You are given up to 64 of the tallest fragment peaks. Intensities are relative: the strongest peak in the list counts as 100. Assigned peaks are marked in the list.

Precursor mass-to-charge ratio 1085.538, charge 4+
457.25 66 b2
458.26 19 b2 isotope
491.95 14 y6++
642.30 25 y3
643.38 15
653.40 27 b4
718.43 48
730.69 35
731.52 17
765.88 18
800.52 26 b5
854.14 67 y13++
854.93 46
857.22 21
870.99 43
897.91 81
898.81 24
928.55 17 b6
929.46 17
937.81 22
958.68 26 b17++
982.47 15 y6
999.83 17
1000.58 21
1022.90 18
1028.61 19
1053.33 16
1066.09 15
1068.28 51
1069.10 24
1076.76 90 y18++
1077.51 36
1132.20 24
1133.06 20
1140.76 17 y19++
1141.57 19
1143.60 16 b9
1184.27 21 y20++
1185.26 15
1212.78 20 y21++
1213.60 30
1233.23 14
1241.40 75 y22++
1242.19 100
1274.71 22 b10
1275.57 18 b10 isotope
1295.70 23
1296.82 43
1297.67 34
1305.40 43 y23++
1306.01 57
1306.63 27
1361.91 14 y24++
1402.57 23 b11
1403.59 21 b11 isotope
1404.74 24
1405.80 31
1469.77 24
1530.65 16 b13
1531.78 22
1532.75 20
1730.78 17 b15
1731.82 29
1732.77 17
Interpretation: [TMT6plex]-QVPVM[Oxidation]QGTGMQGASIQGGSQPGGFSPGQNQVTPQDHEK[TMT6plex], 95%
Calculated mass: 4338.1163 Da; Share of listed intensity explained: 38%; Bond coverage: 18 of 37; From protein: Cleavage stimulation factor subunit 2 (CSTF2, P33240); Taxon: Homo sapiens; Precursor neutral mass: 4338.123 Da; Stretches of unproven order: Q1-V2, P3-V4, G7-G9, G12-A13, P21-S25, P26-T32, P33-D35, H36-K38

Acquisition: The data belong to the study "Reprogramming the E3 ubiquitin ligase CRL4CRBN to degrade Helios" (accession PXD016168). Source organism: Homo sapiens. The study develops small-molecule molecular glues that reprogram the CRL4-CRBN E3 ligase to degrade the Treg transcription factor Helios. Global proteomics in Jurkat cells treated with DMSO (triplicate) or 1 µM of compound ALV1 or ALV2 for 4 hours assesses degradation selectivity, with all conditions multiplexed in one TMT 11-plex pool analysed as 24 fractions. The sample: run type: fraction series; strain: Jurkat; material: cells; health: T-cell acute lymphoblastic leukemia cell line; time: 4 hours; tmt channels: vehicle (DMSO) x3, ALV1 1 µM, ALV2 1 µM; fraction: 1. Protein cleavage by trypsin. The spectra come from Orbitrap Fusion Lumos, and fragmentation was by CID. MS2 resolution: low (0.5 m/z tolerance).